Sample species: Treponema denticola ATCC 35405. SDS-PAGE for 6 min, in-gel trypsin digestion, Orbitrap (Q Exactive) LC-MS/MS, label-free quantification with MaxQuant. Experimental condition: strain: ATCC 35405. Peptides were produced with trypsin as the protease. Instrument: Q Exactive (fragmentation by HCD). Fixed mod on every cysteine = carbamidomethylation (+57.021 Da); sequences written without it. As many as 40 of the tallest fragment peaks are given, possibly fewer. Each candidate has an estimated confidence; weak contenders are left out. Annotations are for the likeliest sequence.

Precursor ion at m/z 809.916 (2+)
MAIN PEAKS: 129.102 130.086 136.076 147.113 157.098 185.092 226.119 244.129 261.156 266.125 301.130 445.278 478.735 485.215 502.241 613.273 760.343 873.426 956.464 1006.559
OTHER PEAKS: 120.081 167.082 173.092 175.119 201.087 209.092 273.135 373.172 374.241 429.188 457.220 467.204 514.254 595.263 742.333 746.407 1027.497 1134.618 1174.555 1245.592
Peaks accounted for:
y1 +K	147.113
y2 +N	261.156
y3 +L	374.241
y4 +A	445.278
y7 +TAE	746.407
y9 +FI	1006.559
y10 +Q	1134.618
b2 +[Acetyl]-AA	185.092
b4 +YH	485.215
b5 +Q	613.273
b6 +F	760.343
b7 +I	873.426
b10 +TAE	1174.555
b11 +A	1245.592
y1-H2O	129.102
y1-NH3	130.086
y2-NH3	244.129
b2-H2O	167.082
b4-H2O	467.204
b5-H2O	595.263
b6-H2O	742.333
b8-H2O	956.464
b8-H2O++	478.735
b9-H2O	1027.497
b9-H2O++	514.254
a2	157.098
a4	457.220
internal-TA	173.092
internal-AE	201.087
internal-HQ	266.125
internal-YH-CO	273.135
internal-YH	301.130
internal-TAEA	373.172
internal-YHQ	429.188
imm F	120.081
imm Y	136.076
Peptide: [Acetyl]-AAYHQFITAEALNK
Certainty: fairly high
Modified residues: acetylation on the N-terminus; Matched intensity: 91%; Bond coverage: 9 of 13; Protein match: Conserved domain protein (TDE_2737, Q73J39); Protein's organism: Treponema denticola; Residues the ladder does not order: A1-A2, Y3-H4, T8-E10